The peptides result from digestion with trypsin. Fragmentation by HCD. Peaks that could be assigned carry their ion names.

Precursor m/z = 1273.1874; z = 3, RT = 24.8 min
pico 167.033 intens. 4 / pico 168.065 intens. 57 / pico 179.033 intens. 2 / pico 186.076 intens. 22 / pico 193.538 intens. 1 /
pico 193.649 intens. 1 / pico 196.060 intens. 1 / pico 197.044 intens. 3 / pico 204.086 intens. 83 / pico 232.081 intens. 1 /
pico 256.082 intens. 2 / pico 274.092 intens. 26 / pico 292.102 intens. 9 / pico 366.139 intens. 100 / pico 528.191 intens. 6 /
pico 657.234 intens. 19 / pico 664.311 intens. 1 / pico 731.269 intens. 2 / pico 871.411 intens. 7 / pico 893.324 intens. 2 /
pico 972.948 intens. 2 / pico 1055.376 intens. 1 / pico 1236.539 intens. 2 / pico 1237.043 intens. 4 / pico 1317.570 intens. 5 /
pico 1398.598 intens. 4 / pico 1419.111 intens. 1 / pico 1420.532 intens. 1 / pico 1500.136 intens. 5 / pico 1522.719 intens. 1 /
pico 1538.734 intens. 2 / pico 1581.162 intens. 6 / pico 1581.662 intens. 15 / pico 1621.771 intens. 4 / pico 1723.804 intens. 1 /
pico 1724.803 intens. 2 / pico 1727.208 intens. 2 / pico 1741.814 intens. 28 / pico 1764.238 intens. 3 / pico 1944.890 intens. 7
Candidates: unknown